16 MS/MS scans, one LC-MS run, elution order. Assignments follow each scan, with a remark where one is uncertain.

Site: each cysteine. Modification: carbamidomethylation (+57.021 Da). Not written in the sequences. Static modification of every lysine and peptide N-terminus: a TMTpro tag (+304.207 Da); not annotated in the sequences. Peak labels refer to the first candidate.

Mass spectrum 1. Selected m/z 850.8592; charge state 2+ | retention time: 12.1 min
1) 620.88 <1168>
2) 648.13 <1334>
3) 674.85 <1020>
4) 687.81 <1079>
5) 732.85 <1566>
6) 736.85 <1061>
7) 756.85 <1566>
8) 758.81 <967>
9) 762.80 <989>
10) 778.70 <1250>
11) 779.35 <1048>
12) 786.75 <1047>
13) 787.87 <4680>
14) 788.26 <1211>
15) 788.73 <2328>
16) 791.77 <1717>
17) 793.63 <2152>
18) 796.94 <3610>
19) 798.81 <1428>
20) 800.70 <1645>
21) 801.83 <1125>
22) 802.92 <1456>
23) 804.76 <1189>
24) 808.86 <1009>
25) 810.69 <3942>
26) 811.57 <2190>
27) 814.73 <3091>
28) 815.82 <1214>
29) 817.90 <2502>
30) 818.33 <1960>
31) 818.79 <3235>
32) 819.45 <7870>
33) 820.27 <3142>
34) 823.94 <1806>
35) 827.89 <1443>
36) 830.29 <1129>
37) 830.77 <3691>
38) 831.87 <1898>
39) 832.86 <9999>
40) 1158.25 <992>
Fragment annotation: no ion series assigned
First choice: unidentified

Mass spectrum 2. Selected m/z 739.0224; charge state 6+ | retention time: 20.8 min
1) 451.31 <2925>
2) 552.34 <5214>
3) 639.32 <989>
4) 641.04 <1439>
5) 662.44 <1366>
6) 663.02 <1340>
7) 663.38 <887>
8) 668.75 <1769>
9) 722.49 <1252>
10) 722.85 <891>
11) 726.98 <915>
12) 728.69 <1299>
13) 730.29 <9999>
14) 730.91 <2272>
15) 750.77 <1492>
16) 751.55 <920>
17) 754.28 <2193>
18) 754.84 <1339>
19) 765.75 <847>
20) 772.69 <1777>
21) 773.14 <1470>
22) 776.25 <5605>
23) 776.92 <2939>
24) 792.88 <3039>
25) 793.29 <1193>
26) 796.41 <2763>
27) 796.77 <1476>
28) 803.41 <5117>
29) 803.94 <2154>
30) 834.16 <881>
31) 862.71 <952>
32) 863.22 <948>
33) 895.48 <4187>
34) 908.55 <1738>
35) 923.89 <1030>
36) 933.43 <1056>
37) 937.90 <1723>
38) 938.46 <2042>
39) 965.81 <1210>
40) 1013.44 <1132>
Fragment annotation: no ion series assigned
First choice: unidentified

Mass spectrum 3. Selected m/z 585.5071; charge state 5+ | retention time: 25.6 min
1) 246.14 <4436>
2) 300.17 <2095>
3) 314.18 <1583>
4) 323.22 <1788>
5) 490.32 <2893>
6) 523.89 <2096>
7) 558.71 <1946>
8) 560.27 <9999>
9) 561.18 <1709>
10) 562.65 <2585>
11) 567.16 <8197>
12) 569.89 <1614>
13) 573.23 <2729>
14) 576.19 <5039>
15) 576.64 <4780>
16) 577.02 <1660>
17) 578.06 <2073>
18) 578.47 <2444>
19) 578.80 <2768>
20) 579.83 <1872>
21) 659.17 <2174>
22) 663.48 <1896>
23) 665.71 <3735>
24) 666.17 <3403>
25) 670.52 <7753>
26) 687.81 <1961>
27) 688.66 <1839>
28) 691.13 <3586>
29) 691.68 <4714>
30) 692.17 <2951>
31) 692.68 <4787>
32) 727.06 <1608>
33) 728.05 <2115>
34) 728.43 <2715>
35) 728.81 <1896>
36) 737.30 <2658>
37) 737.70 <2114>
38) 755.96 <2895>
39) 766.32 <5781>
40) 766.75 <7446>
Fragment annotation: no ion series assigned
First choice: no reliable match

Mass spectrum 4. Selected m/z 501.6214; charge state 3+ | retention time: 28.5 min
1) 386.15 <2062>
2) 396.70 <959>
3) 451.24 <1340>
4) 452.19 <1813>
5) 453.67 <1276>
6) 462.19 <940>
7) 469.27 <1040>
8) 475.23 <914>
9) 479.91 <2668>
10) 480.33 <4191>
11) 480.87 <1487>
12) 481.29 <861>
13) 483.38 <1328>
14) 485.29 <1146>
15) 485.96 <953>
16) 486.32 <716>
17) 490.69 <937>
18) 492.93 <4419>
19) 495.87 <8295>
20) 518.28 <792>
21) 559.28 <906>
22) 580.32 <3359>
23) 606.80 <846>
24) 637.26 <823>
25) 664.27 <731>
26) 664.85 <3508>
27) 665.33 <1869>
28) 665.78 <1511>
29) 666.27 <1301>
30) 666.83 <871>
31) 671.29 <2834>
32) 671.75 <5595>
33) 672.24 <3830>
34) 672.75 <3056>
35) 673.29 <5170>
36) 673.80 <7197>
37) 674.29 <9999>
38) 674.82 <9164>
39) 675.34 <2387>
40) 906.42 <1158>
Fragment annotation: y3 +PNR at 386.15; y8 2+ at 462.19; b1 +F at 452.19; b2 +Q at 580.32; b7 2+ at 559.28; b9 2+ +PN at 664.85; precursor-H2O 3+ at 495.87
First choice: FQPGNLRPNR
How sure: 0.55

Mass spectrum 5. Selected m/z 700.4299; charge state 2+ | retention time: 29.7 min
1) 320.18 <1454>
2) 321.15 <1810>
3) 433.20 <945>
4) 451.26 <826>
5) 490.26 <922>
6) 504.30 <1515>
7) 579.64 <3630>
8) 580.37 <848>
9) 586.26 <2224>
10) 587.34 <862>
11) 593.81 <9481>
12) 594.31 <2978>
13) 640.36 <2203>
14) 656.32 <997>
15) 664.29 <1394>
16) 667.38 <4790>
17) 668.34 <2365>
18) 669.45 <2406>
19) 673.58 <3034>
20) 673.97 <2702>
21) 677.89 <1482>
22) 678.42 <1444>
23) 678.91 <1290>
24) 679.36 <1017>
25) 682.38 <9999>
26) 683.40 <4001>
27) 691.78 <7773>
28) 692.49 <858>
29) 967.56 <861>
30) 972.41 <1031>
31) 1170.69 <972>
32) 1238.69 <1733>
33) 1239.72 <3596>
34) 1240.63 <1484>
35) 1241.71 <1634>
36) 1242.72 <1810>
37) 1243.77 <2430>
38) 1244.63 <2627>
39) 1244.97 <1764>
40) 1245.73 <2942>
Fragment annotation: no ion series assigned
First choice: not identified

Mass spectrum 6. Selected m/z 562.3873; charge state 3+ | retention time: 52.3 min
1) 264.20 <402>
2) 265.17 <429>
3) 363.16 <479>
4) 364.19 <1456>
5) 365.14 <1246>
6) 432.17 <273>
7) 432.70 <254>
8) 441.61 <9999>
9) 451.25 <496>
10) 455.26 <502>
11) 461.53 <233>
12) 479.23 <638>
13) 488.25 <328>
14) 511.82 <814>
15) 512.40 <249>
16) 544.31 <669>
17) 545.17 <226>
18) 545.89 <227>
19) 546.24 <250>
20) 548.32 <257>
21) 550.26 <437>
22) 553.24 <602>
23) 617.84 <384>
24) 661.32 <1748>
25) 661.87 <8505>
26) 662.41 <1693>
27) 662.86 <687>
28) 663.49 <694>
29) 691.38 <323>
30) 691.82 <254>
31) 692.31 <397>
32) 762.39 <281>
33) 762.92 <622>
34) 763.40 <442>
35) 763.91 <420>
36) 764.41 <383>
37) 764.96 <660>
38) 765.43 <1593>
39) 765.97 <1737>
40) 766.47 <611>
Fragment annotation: y1 +K at 451.25; y2 +V at 550.26; b4 2+ at 511.82; b6 2+ +LV at 617.84
First choice: KTAILVK
How sure: 0.60

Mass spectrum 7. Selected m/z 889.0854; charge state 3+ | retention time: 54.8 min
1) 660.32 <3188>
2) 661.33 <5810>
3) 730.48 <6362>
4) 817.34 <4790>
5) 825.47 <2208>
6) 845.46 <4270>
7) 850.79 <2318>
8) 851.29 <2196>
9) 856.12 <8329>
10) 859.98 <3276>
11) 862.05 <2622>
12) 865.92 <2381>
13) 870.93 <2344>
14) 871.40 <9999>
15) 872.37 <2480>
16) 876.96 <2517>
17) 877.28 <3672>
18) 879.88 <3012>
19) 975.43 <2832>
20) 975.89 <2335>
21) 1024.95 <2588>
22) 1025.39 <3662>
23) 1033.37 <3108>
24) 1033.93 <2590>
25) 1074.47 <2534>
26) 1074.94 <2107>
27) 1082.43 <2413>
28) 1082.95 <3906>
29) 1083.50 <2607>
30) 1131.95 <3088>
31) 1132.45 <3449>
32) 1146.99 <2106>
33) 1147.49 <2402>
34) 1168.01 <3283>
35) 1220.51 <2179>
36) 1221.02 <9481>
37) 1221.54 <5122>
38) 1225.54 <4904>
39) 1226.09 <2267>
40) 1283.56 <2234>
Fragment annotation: no ion series assigned
First choice: unidentified

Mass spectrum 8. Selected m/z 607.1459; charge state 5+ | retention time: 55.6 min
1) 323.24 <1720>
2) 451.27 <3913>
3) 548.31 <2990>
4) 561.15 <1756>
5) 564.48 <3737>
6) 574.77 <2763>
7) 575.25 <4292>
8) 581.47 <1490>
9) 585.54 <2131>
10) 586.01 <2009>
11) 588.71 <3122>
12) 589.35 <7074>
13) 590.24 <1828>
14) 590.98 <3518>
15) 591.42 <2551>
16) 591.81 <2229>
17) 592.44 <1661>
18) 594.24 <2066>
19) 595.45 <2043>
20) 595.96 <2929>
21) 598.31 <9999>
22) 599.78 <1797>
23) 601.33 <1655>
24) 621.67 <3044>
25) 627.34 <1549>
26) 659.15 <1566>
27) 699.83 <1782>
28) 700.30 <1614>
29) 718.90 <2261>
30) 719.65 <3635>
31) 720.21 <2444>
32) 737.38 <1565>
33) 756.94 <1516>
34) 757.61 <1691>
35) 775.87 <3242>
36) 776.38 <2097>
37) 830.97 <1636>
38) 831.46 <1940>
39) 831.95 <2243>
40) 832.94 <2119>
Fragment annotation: no ion series assigned
First choice: no confident match

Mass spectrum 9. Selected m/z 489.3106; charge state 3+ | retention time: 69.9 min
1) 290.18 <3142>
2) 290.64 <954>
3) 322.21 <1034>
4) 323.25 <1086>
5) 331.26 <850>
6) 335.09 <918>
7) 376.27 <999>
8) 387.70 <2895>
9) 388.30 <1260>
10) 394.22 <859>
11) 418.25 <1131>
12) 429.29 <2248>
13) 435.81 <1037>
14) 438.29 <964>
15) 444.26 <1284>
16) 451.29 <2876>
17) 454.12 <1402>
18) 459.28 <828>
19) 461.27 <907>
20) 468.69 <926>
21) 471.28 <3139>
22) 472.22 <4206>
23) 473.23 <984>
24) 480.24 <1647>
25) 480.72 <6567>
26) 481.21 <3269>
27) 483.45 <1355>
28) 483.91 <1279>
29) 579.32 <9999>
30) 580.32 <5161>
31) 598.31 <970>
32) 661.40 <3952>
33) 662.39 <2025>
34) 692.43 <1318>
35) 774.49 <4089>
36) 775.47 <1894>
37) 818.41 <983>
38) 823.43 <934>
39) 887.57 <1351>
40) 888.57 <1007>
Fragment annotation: y1 +K at 451.29; y2 +Q at 579.32; y2 2+ at 290.18; y3 +L at 692.43; b3 +ELN at 661.40; b4 +L at 774.49; b4 2+ at 387.70; b5 +L at 887.57; b5 2+ at 444.26; precursor-H2O 3+ at 483.45; b3 13C at 662.39; b4 13C at 775.47
First choice: ELNLLQK
How sure: 0.55

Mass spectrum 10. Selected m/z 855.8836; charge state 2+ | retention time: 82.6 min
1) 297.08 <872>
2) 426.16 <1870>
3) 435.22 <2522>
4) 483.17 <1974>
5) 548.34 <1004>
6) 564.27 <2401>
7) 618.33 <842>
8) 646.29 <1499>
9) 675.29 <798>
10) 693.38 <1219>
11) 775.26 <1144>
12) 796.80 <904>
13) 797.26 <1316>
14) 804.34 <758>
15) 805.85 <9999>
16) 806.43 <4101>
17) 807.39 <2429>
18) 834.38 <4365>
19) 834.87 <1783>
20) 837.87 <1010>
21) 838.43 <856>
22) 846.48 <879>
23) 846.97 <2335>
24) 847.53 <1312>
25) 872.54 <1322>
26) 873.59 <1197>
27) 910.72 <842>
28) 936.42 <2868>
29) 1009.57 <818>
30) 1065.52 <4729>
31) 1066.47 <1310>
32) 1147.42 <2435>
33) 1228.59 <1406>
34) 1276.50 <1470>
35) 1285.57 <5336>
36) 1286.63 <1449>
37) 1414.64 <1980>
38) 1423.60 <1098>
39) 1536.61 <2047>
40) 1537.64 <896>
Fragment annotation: no ion series assigned
First choice: not identified

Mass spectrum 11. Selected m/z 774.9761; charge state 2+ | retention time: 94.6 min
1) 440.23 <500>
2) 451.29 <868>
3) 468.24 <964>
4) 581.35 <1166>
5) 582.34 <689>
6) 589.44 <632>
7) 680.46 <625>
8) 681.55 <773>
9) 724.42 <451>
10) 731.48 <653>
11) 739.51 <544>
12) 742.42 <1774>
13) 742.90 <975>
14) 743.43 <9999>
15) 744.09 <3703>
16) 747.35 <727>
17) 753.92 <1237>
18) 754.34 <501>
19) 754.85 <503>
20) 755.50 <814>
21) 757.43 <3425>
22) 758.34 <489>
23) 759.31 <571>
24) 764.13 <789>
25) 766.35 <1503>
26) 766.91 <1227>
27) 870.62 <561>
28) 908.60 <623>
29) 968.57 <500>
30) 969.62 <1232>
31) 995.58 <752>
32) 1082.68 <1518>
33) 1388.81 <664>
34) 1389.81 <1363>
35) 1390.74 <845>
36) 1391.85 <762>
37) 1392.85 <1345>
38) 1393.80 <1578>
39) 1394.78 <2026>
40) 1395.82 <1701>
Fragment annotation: no ion series assigned
First choice: none found

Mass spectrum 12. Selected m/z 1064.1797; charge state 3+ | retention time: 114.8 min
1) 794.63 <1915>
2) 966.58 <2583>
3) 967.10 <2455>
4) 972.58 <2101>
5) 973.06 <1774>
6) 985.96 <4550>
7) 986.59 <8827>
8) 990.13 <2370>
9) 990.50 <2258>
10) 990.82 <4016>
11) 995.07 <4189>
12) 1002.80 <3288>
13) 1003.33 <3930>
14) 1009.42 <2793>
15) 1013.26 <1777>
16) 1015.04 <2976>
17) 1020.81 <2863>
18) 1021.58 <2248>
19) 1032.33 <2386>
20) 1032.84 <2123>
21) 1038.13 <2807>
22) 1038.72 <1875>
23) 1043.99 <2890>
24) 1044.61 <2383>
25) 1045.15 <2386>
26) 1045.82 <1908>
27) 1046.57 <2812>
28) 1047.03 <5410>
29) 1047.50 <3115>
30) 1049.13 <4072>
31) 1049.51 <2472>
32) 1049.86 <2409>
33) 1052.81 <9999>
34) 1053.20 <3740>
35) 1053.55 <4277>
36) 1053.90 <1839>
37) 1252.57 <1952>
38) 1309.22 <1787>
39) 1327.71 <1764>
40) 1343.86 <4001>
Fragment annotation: no ion series assigned
First choice: unknown

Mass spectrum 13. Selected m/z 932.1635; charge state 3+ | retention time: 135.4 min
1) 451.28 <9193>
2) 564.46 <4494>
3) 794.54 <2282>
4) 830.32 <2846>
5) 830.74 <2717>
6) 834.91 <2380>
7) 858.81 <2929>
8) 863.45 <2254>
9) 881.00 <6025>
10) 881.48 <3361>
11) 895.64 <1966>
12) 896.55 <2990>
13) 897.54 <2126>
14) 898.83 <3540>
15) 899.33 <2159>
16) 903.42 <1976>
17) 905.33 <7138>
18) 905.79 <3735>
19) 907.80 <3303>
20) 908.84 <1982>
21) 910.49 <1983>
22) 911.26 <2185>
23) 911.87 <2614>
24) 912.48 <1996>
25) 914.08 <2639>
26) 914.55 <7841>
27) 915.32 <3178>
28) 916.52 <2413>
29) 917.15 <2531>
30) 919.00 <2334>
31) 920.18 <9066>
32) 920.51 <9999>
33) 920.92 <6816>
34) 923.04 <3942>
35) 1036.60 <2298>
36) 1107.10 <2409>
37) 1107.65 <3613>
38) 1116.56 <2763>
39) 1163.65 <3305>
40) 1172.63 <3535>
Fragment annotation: no ion series assigned
First choice: unidentified

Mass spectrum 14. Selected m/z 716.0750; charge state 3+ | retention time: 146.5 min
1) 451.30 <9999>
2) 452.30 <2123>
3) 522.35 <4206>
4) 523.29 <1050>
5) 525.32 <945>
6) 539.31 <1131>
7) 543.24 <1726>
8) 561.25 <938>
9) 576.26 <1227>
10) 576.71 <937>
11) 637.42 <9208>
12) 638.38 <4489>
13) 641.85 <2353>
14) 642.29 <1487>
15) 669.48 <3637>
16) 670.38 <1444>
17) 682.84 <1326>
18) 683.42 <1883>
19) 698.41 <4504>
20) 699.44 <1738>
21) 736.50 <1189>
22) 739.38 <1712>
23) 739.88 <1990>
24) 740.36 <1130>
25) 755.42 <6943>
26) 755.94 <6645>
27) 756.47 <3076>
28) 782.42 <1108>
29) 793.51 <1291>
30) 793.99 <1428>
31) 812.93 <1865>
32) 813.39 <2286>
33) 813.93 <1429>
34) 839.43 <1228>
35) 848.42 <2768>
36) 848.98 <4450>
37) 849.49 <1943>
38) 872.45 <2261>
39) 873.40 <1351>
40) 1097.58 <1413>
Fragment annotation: no ion series assigned
First choice: none found

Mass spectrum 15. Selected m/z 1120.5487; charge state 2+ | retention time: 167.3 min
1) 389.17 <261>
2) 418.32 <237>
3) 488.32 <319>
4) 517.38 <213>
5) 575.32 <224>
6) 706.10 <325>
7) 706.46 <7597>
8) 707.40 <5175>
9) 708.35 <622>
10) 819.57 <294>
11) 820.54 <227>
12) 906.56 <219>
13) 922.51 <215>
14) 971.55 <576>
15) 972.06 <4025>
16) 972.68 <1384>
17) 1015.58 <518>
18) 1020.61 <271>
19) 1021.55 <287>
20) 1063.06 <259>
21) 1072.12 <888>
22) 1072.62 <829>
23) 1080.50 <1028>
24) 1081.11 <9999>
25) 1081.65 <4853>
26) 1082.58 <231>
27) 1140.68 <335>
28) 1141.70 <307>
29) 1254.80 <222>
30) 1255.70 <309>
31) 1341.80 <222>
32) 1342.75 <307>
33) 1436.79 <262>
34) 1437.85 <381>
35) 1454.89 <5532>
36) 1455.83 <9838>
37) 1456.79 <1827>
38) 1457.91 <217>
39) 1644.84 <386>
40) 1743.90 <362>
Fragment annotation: no ion series assigned
First choice: unidentified

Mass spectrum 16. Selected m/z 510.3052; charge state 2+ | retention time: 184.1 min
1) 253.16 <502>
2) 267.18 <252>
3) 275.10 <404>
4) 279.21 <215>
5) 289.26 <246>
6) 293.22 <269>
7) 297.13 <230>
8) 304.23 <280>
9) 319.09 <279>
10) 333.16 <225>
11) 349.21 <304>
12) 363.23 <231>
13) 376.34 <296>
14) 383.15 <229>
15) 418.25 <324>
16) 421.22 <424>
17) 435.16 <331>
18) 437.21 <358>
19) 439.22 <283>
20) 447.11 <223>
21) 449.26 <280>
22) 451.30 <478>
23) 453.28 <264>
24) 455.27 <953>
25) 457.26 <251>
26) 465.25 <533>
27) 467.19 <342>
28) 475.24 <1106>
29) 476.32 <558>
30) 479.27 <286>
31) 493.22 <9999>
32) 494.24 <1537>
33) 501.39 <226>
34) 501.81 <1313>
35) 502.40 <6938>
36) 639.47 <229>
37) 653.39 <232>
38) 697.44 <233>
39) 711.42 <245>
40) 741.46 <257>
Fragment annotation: no ion series assigned
First choice: not identified

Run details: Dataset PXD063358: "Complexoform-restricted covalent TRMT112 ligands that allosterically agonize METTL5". The sample material stems from Homo sapiens. The sample: strain: Ramos; material: cells; extract: streptavidin enrichment of probe-labelled proteins (protein-directed ABPP); method: TMT multiplex, MS3, Orbitrap; multiplexed conditions: DMSO or competitors FWG-1A, FWG-1B, FWG-2A, FWG-2B (50 µM, 3 h) followed by alkyne probes FWG-3A, FWG-3B, FWG-4A, FWG-4B (10 µM, 1 h); fraction: 01. Proteins were proteolysed with trypsin. Fragmentation: CID. Fragment tolerance: 0.5 m/z.